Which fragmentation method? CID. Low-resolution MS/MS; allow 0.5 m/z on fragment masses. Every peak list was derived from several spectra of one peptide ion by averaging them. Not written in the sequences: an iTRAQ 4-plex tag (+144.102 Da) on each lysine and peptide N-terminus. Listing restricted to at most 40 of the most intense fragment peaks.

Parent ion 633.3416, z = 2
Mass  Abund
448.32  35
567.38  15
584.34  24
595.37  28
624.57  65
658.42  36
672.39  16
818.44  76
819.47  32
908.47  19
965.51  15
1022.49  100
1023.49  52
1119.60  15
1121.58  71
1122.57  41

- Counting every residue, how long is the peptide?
  11 residues in total.

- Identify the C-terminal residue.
  Arginine, i.e. R.

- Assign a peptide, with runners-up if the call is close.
  VGFFSSGPPAR
Probability correct: 99%

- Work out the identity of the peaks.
  1022.49 = y10, 818.44 = y8, 624.57 = prec-H2O²⁺, 1023.49 = y10 iso1, 448.32 = b3, 819.47 = y8 iso1, 595.37 = b4, 584.34 = y6, 965.51 = y9, 567.38 = a4